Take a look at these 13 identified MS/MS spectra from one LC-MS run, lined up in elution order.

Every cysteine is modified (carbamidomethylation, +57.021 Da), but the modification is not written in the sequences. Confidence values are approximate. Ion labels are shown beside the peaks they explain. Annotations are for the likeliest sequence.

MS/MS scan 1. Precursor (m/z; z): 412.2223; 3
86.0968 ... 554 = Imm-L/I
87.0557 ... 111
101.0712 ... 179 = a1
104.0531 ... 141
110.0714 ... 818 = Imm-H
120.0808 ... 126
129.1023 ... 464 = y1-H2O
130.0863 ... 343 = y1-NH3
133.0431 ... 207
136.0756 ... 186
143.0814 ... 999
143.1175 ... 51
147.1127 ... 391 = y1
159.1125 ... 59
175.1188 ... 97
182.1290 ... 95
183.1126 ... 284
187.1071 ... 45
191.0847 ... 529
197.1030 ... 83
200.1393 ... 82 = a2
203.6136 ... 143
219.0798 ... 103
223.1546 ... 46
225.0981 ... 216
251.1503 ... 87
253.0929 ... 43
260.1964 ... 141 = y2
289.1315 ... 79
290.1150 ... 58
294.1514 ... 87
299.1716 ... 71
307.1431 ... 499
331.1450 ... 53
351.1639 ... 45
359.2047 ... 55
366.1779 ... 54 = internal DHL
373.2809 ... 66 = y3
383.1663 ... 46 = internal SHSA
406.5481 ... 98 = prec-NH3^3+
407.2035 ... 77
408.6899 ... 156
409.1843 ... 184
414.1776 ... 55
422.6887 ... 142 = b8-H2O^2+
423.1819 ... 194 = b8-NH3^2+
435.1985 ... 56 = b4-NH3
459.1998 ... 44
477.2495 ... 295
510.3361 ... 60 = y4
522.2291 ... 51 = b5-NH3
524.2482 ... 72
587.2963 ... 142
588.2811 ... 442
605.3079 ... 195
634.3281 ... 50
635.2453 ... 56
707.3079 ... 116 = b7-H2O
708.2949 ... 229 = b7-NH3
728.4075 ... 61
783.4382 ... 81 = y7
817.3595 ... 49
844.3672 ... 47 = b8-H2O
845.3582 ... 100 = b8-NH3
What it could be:
  QVSHSADHLLK: 99%
Organism: Mytilus edulis

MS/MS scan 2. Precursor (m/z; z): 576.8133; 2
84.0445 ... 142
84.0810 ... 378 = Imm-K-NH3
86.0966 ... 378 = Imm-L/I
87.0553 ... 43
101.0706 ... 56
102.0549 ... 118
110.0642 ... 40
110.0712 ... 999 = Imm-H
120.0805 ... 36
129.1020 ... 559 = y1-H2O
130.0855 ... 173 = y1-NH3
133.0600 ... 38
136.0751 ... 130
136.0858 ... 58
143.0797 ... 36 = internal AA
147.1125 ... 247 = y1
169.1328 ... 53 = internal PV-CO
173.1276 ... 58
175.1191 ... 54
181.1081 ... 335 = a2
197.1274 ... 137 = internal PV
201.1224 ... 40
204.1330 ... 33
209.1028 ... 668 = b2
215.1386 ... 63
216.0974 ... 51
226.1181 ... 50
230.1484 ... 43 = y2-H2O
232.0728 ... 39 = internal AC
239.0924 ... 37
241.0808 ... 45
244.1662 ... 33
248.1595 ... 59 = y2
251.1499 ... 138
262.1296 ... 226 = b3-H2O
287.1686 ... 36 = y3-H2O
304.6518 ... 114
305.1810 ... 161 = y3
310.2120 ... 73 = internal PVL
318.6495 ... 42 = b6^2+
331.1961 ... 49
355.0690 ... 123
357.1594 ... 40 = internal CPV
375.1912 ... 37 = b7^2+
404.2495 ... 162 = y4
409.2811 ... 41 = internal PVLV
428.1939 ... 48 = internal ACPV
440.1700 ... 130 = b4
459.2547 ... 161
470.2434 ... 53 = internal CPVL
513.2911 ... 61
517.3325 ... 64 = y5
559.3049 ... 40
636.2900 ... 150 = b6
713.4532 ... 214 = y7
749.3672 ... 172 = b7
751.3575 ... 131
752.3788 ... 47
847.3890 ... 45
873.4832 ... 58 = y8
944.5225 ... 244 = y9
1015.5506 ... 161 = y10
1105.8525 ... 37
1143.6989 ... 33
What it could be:
  HAACPVLVGTK: 99%

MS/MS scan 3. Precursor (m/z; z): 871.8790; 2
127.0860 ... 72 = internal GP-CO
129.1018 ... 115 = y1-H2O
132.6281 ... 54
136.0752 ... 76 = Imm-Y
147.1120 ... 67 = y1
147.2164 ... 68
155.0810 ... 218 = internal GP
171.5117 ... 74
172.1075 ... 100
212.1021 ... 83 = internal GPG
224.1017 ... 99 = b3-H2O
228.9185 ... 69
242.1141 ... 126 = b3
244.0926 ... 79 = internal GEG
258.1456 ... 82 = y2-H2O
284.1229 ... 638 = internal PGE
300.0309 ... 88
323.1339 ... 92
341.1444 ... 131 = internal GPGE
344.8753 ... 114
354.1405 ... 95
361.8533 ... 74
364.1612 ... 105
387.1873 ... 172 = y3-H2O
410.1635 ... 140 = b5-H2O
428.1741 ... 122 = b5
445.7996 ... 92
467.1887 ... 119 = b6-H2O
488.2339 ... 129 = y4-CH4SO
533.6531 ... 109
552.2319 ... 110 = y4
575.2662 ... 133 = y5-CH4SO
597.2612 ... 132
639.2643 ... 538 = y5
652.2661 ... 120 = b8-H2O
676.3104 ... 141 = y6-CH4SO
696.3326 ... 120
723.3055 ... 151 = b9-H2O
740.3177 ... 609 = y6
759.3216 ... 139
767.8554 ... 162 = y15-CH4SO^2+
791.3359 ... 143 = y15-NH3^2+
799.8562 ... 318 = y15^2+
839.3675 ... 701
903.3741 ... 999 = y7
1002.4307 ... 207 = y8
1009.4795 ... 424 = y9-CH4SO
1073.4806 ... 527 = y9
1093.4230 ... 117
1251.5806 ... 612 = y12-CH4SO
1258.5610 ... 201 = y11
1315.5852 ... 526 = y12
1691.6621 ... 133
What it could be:
  SGPGEGGQAVYTSM(+15.99)EEK: 99%

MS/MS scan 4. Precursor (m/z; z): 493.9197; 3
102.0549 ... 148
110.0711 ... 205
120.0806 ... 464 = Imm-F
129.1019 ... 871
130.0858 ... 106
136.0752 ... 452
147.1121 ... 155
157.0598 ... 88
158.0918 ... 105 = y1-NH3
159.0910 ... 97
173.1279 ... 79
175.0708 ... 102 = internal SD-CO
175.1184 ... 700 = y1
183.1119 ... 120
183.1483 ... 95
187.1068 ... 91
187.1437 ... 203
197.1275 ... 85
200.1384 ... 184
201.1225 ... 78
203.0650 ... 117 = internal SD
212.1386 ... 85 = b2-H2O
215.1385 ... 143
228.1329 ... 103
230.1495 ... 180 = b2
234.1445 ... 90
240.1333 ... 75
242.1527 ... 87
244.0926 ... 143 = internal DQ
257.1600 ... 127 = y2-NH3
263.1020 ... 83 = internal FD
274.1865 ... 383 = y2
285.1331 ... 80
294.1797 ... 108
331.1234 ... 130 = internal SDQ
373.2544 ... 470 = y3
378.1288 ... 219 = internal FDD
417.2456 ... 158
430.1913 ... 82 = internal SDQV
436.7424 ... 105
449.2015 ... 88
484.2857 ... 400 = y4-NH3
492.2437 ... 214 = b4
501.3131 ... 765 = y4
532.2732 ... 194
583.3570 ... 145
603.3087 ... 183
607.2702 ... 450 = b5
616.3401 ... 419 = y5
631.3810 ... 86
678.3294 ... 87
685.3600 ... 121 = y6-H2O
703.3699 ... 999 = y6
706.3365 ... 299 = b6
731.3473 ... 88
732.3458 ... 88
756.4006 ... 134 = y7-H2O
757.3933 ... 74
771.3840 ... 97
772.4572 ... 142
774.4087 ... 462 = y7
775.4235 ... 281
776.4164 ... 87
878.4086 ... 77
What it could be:
  TKFDDVASDQVVR: 99%
Organism: Mytilus edulis
Likely also present: NIRDYSEADLER, charge 3, m/z 494.24; its peaks: b2 at 228.1329, y3 at 417.2456, y4 at 532.2732, y5 at 603.3087, y6 at 732.3458

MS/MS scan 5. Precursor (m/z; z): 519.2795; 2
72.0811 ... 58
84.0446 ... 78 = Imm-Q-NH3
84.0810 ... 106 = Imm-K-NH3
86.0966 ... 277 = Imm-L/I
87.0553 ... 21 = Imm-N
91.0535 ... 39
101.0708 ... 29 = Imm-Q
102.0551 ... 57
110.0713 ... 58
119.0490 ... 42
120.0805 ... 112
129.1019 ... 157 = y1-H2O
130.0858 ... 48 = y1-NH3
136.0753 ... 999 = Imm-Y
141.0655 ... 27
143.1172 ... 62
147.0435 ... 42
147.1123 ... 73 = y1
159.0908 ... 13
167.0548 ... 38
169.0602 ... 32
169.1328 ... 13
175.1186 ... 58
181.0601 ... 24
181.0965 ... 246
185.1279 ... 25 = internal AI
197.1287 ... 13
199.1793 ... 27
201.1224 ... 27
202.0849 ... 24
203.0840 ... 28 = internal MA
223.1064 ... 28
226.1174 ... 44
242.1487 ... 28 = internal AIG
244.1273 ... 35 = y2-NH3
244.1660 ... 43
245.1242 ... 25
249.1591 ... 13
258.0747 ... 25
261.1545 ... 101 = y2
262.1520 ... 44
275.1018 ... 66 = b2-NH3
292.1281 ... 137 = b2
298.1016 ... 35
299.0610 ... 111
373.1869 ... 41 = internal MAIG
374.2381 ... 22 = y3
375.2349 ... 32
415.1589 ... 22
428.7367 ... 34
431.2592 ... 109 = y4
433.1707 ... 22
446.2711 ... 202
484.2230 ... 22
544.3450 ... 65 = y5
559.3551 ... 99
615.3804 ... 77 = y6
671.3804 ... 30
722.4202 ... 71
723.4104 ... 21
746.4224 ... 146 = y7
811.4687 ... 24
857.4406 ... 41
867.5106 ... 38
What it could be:
  YQMAIGLNK: 90%
Organism: Mytilus edulis

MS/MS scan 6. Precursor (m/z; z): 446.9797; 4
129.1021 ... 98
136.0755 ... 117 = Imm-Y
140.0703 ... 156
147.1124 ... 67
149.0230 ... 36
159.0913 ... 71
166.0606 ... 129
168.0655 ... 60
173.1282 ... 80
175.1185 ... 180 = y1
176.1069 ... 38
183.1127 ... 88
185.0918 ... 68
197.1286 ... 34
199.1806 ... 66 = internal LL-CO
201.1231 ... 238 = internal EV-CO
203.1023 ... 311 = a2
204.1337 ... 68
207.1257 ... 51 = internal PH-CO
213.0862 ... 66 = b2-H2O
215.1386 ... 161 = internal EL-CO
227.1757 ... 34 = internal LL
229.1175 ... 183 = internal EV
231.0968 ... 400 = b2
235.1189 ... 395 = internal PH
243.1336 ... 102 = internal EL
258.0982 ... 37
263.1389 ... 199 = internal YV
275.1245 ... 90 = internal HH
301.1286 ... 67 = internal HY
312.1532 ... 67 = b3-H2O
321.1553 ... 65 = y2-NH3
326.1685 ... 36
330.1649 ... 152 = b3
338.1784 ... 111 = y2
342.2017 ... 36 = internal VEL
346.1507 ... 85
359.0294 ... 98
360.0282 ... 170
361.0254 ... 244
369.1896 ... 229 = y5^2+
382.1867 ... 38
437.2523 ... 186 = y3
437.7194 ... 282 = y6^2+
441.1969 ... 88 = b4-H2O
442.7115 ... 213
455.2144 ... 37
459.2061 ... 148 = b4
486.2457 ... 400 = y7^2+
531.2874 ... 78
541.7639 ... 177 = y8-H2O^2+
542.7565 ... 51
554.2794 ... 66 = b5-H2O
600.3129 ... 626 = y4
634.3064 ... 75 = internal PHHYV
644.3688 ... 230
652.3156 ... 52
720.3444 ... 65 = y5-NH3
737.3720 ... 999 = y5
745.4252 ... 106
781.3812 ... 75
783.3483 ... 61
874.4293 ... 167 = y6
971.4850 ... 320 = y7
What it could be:
  TEVELLEPHHYVYR: 99%
Organism: Mytilus edulis

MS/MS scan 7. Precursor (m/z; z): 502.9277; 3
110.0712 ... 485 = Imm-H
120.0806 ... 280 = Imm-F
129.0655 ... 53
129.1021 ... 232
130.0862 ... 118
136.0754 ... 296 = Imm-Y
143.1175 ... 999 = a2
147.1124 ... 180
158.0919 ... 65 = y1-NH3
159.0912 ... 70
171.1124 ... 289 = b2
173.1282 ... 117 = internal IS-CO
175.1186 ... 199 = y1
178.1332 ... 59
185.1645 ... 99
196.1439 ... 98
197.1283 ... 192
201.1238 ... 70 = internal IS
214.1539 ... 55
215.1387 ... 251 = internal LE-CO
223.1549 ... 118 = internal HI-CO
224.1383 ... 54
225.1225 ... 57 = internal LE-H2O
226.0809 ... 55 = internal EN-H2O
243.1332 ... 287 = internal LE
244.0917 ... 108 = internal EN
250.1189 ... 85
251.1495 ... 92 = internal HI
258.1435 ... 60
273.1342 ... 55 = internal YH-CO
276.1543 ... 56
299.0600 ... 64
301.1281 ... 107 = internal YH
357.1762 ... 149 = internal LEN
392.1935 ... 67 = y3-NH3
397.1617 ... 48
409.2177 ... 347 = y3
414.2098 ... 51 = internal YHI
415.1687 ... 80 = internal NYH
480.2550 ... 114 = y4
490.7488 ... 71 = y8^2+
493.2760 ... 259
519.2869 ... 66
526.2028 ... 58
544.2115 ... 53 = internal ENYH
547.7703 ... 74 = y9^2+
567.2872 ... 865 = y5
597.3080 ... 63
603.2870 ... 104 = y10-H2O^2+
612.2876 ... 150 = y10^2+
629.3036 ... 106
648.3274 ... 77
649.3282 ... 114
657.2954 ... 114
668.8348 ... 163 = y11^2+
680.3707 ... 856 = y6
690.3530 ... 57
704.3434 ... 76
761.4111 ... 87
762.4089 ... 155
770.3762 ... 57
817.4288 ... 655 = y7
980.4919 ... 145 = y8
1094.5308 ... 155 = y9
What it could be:
  AVLENYHISASFR: 99%

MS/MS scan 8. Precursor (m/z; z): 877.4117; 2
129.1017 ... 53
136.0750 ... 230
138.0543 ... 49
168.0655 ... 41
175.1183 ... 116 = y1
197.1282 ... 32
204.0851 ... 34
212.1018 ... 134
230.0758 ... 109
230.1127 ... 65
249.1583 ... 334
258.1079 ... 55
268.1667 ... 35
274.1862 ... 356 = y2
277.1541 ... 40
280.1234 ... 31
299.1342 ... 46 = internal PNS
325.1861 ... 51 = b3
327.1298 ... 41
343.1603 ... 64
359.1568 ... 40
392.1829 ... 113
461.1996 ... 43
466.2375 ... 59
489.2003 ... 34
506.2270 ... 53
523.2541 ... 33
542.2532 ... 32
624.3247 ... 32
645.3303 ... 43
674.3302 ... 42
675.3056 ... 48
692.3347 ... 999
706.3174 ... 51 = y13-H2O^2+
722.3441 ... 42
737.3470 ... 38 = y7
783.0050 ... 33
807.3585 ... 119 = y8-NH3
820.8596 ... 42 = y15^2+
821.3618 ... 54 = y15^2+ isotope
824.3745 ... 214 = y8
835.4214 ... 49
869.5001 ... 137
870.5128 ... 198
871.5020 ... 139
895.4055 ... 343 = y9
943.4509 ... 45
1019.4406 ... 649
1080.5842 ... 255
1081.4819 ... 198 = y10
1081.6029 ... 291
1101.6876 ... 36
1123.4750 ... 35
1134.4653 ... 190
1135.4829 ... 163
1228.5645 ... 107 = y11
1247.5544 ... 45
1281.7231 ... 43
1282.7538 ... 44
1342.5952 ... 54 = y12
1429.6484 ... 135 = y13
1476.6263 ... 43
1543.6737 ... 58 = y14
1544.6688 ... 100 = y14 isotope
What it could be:
  IPNSNFWASSSSSDVR: 99%
Organism: Mytilus edulis
Likely also present: YIDNIDPDDPEYQR, charge 2, m/z 876.89; its peaks: b2 at 277.1541, b3 at 392.1829, y3 at 466.2375, y5 at 692.3347, y8 at 1019.4406, y9 at 1134.4653, y10 at 1247.5544, y12 at 1476.6263

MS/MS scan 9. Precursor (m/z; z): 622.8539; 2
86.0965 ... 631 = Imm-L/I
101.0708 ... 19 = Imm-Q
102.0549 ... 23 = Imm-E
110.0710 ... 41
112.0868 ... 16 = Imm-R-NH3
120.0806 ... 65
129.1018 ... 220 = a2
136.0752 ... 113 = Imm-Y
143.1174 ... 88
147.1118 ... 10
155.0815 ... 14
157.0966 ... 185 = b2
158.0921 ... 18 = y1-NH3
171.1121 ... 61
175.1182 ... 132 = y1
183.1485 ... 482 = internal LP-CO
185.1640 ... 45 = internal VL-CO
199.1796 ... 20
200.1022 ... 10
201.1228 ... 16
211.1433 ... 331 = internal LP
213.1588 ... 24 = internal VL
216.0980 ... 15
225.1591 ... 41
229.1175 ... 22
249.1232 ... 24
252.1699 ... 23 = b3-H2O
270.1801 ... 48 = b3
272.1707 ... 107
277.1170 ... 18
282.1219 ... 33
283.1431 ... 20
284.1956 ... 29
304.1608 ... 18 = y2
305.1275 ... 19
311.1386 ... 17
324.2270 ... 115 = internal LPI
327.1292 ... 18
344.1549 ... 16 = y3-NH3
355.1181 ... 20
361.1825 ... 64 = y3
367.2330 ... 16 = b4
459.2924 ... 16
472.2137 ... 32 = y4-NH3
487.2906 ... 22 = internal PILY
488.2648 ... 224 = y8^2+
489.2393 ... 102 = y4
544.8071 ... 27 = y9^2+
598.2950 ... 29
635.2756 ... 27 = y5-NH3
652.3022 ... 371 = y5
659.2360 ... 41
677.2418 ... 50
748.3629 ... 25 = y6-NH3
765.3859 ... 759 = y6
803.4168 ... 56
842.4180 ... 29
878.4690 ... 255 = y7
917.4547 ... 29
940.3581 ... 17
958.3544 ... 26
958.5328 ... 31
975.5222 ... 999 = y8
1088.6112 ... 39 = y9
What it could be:
  GVLPILYQGER: 99%
Organism: Mytilus edulis

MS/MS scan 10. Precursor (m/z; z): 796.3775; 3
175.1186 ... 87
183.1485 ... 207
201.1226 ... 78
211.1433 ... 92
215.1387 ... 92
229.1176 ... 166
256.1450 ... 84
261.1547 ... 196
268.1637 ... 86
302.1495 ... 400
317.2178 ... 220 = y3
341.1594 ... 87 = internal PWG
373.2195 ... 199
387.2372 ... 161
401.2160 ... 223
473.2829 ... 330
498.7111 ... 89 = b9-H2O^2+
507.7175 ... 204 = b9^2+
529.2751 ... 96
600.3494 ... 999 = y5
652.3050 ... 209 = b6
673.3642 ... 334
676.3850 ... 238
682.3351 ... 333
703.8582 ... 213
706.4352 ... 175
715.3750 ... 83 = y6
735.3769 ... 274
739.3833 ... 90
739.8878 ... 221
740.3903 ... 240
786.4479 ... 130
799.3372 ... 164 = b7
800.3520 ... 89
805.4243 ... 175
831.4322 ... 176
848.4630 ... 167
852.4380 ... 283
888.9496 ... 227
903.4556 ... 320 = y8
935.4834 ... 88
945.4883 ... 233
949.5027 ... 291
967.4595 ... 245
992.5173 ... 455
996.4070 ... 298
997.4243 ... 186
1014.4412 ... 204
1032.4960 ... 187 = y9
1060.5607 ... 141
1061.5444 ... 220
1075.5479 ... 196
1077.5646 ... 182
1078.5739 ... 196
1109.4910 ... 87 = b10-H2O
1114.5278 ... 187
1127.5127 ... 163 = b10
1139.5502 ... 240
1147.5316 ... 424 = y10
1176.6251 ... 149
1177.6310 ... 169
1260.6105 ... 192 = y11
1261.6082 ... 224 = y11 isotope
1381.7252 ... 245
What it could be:
  DSIAHQM(+15.99)QSILDESTDPWGIK: 98%
Organism: Mytilus edulis

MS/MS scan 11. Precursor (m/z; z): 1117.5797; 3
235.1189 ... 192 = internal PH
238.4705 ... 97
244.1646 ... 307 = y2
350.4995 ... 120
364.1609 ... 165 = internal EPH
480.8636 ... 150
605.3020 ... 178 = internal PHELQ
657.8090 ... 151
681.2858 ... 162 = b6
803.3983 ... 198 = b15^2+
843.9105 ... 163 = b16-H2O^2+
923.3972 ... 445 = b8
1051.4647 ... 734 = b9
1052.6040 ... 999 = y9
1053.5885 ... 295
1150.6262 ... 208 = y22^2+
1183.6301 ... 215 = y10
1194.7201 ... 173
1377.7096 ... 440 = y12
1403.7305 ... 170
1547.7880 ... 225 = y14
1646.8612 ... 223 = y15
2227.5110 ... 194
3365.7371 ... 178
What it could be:
  STEEPHELQPTTVVGVVGIGHMPGIIQNWPK: 90%
Organism: Mytilus edulis

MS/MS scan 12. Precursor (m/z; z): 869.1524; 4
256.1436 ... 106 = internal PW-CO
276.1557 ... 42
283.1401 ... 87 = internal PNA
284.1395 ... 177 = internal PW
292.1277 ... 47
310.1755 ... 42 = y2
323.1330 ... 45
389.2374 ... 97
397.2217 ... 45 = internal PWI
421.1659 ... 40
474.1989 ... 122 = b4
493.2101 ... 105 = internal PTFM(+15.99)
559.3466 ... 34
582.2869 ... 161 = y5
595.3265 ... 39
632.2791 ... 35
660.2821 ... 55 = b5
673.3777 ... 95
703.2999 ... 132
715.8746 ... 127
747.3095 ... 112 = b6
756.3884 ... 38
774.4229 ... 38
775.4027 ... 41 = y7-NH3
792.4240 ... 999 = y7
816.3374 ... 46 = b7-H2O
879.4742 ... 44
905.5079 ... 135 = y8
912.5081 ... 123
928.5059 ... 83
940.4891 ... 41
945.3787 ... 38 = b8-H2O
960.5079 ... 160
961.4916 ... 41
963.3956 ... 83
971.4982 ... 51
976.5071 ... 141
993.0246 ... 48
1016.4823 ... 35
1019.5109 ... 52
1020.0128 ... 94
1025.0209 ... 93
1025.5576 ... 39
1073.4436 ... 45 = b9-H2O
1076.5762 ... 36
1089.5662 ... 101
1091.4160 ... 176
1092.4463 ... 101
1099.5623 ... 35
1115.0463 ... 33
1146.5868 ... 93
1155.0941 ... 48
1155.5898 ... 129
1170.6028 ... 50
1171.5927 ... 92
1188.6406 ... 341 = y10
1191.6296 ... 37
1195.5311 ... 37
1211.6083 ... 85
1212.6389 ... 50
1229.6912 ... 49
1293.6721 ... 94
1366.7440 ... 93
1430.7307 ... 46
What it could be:
  TPM(+15.99)QWSSEQPNAGFTDPTFM(+15.99)PWIPLGTNYK: 90%

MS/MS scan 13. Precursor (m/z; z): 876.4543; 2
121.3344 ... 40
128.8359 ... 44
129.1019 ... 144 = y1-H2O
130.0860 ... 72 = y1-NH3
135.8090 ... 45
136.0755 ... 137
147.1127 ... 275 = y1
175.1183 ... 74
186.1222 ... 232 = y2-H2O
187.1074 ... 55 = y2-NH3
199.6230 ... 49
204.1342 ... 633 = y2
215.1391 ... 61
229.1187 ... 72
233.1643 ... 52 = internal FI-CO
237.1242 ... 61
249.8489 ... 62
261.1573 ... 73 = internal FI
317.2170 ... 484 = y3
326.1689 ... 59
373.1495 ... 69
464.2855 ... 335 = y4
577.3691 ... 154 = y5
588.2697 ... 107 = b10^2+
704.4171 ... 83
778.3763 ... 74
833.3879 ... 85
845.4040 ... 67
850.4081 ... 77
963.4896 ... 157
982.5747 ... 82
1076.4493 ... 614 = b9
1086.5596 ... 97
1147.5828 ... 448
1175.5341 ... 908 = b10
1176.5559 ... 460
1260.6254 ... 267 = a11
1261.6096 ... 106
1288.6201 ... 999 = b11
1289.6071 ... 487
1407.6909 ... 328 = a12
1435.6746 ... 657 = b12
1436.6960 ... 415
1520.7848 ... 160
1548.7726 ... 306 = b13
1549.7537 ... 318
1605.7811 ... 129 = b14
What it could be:
  DNDFIRDEAVLFLGK: 99%
Organism: Mytilus edulis

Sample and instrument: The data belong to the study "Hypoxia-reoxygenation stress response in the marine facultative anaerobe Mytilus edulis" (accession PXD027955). Organism: Mytilus edulis. Conditions of this sample: material: digestive gland mitochondria; extract: phosphoprotein enrichment; treatment: normoxic control. Proteins were cut into peptides with trypsin. Run on Q Exactive.